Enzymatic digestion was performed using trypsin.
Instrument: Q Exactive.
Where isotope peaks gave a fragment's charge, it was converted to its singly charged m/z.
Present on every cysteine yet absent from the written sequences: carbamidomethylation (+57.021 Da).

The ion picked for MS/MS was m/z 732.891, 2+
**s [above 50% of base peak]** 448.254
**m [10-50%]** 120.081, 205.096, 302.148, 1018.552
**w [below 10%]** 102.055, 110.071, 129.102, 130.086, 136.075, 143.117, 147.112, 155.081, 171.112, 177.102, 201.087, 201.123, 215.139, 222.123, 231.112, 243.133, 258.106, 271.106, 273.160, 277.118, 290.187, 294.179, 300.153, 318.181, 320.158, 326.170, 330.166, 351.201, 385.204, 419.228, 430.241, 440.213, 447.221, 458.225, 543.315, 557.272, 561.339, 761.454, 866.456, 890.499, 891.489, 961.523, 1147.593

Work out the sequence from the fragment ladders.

The precursor at m/z 732.891, charge 2+, has a neutral mass of 1463.767 Da.

Stepping through the y ions from the C-terminus, beginning from water plus a proton (19.018):
y1 147.112: +128.094 = K
y2 294.179: +147.067 = F
y3 351.201: +57.022 = G
y4 448.254: +97.053 = P
y5 561.339: +113.085 = L/I
y7 761.454: +200.115 = a gap that may be L/I + S, or T + V (this step gives no order)
y8 890.499: +129.045 = E
y9 961.523: +71.024 = A
y10 1018.552: +57.029 = G
y11 1147.593: +129.041 = E
How far from the last y ion to MH+? 317.18 = a gap, left open

b series, read from the N-terminus, starting from a proton (1.007):
b2 205.096: +204.089 = a gap that may be F + G (this step gives no order)
b3 318.181: +113.085 = L/I
b4 447.221: +129.040 = E

These steps get as far as {204.089}LEGAE{200.115}LPGFK, leaving the gaps open. Read L as L or I.

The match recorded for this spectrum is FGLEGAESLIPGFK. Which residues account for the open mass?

FG accounts for the 204.089 gap (calc. 204.090).
SL accounts for the 200.115 gap (calc. 200.116).
Total: 1463.766 Da calculated, 1463.767 Da from the precursor.

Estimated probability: 0.99
Fragment assignments: immonium E 102.055; immonium F 120.081; y1-H2O 129.102; y1-NH3 130.086; internal-GL-CO 143.117; y1 147.112; internal-PG 155.081; internal-GL 171.112; a2 177.102; internal-AE 201.087; internal-SL 201.123; b2 205.096; internal-LE-CO 215.139; internal-LE 243.133; internal-EGA 258.106; a3 290.187; y2 294.179; internal-GLE 300.153; internal-PGF 302.148; b3 318.181; internal-ESL 330.166; y3 351.201; a4 419.228; y4-H2O 430.241; b4 447.221; y4 448.254; b6-H2O 557.272; y5 561.339; y7 761.454; y8 890.499; y9 961.523; y10 1018.552; y11 1147.593